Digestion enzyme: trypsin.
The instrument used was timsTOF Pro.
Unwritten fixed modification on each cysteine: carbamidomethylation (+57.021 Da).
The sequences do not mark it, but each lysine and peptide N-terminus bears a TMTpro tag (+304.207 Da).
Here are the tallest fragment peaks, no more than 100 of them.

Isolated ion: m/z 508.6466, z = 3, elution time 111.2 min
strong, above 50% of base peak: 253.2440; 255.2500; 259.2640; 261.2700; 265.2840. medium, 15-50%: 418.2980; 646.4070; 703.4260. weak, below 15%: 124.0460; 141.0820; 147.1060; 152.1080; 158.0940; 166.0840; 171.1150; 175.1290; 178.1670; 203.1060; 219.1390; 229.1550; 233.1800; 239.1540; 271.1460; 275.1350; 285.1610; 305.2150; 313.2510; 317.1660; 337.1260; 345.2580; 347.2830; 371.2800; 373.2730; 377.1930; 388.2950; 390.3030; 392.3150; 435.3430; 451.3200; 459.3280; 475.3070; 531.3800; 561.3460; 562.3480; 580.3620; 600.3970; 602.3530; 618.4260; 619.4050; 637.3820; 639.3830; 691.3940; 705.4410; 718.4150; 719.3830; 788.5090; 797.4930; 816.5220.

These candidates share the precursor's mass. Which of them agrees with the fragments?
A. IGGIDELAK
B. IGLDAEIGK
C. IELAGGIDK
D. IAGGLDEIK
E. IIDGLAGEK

Option E: IIDGLAGEK. Matching b and y ions: 2 for A, 3 for B, 2 for C, 2 for D and 8 for E.

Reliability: 0.99
Fragment ions:
m/z 305.2150: tag ion
m/z 390.3030: a(1)
m/z 418.2980: b(1)
m/z 451.3200: y(1)
m/z 531.3800: b(2)
m/z 562.3480: y(2)-18
m/z 580.3620: y(2)
m/z 637.3820: y(3)
m/z 646.4070: b(3)
m/z 691.3940: y(4)-17
m/z 703.4260: b(4)
m/z 816.5220: b(5)